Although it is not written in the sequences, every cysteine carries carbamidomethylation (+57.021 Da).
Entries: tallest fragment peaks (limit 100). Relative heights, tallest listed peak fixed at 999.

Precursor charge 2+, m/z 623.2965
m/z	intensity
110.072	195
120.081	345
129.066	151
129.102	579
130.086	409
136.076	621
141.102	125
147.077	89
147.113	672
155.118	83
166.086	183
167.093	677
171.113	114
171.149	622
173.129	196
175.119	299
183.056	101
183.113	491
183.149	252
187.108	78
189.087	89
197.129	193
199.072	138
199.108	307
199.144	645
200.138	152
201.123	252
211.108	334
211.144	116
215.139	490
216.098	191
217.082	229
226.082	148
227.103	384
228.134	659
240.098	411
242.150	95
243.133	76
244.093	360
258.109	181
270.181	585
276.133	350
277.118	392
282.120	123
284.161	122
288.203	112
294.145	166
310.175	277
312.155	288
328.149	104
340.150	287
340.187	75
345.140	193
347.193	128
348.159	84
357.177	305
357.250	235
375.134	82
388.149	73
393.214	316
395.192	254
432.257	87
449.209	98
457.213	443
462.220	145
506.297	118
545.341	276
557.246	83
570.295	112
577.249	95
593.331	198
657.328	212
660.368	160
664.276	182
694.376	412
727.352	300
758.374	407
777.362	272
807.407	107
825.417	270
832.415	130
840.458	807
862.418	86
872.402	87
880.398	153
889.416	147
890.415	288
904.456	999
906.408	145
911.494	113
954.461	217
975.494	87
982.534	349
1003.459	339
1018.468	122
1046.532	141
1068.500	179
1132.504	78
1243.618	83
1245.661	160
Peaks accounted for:
y1 +K	147.11
y2 +Y	310.18
y3 +M[Oxidation]	457.21
y4 +I	570.30
y5 +S	657.33
y6 +T	758.37
y7 +M	889.42
y8 +E	1018.47
y9 +N	1132.50
b2 +IN	228.13
b3 +E	357.18
y1-H2O	129.10
y1-NH3	130.09
y3-CH4SO	393.21
y4-CH4SO	506.30
y5-CH4SO	593.33
y6-CH4SO	694.38
y7-CH4SO	825.42
y8-CH4SO	954.46
y9-CH4SO	1068.50
b2-NH3	211.11
b3-NH3	340.15
a2	200.14
internal SIM[Oxidation]	348.16
internal NEM	375.13
internal TSIM[Oxidation]	449.21
Y immonium	136.08
Match: INEMTSIM[Oxidation]YK
Estimated confidence: near certain
Other contenders: nothing close
Chemical formula: C53H88N12O18S2
Theoretical neutral mass: 1244.5781 Da
Bonds covered: 9 of 9
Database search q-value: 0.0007
Source protein: FGFR1 oncogene partner 2 homolog (LOC118263388, A0A2H1V416)
Position in protein: 138-147
Organism: Spodoptera frugiperda
Order not fixed by the main ion series: none

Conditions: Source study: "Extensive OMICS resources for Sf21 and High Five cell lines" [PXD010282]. The study's record names Spodoptera frugiperda and Trichoplusia ni. Experimental condition: strain: Sf21; material: cells; extract: tryptic peptides, high pH reversed-phase prefractionated; method: MaxQuant Andromeda peak list, HCD FTMS. The digest was prepared with trypsin. Note that fragments of known charge are reported as if singly charged.